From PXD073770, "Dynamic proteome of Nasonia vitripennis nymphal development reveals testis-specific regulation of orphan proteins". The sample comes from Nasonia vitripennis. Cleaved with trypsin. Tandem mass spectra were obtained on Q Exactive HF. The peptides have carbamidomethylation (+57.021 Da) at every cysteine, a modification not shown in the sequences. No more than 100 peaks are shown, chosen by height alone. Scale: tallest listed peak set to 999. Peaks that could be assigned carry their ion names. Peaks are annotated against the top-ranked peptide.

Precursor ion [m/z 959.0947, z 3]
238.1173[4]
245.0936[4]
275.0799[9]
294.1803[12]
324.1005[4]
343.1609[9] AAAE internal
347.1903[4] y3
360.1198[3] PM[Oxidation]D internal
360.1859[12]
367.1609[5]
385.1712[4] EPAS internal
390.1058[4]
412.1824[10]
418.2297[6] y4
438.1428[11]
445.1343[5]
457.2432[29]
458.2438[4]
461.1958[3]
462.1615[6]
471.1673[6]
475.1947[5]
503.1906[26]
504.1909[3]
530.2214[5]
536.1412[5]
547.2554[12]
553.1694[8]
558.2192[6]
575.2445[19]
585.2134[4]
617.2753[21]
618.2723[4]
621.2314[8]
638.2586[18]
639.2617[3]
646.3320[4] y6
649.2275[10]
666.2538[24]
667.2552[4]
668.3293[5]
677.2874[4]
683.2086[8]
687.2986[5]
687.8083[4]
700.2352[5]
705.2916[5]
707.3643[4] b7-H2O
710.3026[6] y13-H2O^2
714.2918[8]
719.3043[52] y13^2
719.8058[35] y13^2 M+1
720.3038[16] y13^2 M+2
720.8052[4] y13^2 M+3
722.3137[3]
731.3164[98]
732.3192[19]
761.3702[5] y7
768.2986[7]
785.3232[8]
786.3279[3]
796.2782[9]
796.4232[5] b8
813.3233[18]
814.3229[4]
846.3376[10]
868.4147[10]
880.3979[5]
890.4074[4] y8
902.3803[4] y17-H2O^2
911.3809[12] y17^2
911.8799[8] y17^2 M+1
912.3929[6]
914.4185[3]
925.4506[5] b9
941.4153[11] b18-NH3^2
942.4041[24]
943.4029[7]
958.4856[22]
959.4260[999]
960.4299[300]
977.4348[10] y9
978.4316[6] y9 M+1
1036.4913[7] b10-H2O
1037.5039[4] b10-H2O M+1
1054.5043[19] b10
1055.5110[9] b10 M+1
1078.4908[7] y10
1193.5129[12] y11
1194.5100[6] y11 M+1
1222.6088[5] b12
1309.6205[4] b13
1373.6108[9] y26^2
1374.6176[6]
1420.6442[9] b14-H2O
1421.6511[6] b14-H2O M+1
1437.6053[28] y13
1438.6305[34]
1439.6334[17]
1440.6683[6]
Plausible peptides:
1. EEKPVAAAEEPASEPM[Oxidation]DTSEDVEAAEK: very high
Elemental formula: C118H187N29O52S
Bonds covered: 15 of 26
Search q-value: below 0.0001
Neutral mass: 2874.262 Da